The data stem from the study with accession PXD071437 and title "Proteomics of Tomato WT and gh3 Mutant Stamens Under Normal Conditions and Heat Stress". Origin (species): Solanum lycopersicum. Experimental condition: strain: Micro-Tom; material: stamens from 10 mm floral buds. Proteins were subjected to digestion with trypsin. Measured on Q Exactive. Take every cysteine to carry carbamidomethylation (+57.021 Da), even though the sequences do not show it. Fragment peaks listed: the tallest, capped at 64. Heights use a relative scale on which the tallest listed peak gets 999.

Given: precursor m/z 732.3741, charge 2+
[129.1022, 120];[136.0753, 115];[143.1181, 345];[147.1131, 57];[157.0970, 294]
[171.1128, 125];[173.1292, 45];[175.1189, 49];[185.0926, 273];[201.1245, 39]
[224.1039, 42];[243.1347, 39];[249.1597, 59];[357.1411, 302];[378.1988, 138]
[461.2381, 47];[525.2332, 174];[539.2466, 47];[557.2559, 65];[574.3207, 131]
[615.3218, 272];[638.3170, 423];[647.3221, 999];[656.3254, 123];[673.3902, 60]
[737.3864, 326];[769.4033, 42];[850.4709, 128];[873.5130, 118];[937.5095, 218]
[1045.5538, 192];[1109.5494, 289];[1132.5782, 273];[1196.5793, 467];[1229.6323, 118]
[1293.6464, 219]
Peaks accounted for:
y(1) +K	147.1131
y(4) +GSS	378.1988
y(5) +M(ox)	525.2332
y(6) +I	638.3170
y(7) +V	737.3864
y(8) +L	850.4709
y(9) +S	937.5095
y(11) +GD	1109.5494
y(12) +S	1196.5793
y(13) +P	1293.6464
y(13)²⁺	647.3221
b(2) +AV	171.1128
y(1)-H2O	129.1022
y(5)-CH4SO	461.2381
y(6)-CH4SO	574.3207
y(7)-CH4SO	673.3902
y(11)-CH4SO	1045.5538
y(12)-CH4SO	1132.5782
y(13)-CH4SO	1229.6323
y(13)-CH4SO²⁺	615.3218
a(2)	143.1181
internal PS-CO	157.0970
internal SL-CO	173.1292
internal PS	185.0926
internal SL	201.1245
internal PSGD	357.1411
internal PSGDSL	557.2559
Match: AVPSGDSLVIM(ox)GSSK
Confidence in the match: secure
Mods: oxidation on M11; Chemical formula: C61H106N16O23S; Error: -0.1 ppm; Matched intensity: 91%; Backbone bonds with an ion: 10 of 14; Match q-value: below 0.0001; Measured neutral mass: 1462.734 Da